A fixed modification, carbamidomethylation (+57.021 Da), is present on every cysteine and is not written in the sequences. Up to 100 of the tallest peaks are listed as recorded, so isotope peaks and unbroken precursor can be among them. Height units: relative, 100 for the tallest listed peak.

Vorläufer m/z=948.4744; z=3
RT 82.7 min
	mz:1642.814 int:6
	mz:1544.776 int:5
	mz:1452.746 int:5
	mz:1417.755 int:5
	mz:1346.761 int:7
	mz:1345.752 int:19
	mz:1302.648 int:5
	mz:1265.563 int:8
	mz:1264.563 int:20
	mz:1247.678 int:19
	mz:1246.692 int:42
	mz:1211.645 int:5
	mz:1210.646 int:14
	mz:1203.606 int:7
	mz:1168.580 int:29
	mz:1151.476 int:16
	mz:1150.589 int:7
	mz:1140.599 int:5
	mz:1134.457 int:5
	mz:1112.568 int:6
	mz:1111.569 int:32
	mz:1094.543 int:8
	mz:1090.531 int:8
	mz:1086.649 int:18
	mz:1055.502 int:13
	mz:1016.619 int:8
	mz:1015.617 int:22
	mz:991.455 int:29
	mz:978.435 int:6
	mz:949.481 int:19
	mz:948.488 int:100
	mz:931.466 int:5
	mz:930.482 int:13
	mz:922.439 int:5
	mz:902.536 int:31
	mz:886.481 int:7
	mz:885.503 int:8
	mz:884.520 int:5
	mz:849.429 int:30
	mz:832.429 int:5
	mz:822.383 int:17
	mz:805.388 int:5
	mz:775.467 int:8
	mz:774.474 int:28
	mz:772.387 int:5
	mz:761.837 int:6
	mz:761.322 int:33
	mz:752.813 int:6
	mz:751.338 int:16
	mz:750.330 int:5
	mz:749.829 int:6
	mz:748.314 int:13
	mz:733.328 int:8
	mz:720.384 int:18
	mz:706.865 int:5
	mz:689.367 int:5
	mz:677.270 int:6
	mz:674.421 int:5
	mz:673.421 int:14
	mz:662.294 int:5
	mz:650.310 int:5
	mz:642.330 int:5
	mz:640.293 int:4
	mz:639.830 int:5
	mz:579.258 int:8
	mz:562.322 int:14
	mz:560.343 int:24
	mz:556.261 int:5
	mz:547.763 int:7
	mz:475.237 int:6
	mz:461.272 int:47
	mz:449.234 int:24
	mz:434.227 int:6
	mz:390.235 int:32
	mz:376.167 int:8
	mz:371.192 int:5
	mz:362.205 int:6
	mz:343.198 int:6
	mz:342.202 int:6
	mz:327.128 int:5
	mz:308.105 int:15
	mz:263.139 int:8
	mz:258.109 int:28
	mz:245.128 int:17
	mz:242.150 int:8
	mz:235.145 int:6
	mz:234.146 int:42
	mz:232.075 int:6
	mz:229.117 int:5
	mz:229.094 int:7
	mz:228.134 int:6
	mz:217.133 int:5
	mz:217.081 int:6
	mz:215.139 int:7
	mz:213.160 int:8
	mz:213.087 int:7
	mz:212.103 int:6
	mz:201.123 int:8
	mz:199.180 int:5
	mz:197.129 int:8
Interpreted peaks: [(234.146, "y2 +SK"), (390.235, "y4 +GV"), (461.272, "y5 +A"), (560.343, "y6 +V"), (673.421, "y7 +I"), (774.474, "y8 +T"), (902.536, "y9 +Q"), (1015.617, "y10 +L"), (1086.649, "y11 +A"), (1246.692, "y12 +C"), (1345.752, "y13 +V"), (308.105, "b2 +FC"), (579.258, "b5 +TGL"), (751.338, "b7 +TA"), (822.383, "b8 +A"), (884.520, "y9-H2O"), (885.503, "y9-NH3"), (662.294, "b6-H2O"), (733.328, "b7-H2O"), (978.435, "b10-H2O"), (228.134, "internal-VAG"), (343.198, "internal-LQT"), (674.421, "y7 M+1"), (1016.619, "y10 M+1"), (1346.761, "y13 M+1")]
Proposed peptide: FCTGLTAASSSSEQAVCALQTIVAGVSK
Estimated probability: 90%
PTMs: only the fixed ones; Elemental formula: C119H199N33O43S2; Calculated mass: 2842.3841 Da; Matched intensity: 35%; Backbone bonds with an ion: 15 of 27; Protein: Ammonium transporter (PHATRDRAFT_27877, B7G0Y4); Precursor neutral mass: 2842.401 Da; Peptide ends: one end was not made by the enzyme; Order not fixed by the main ion series: F1-C2, T3-L5, T6-A7, S9-A15, G25-V26, S27-K28

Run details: The sample comes from Phaeodactylum tricornutum. Conditions of this sample: material: cells. Proteins were proteolysed with trypsin. Run on Q Exactive Plus.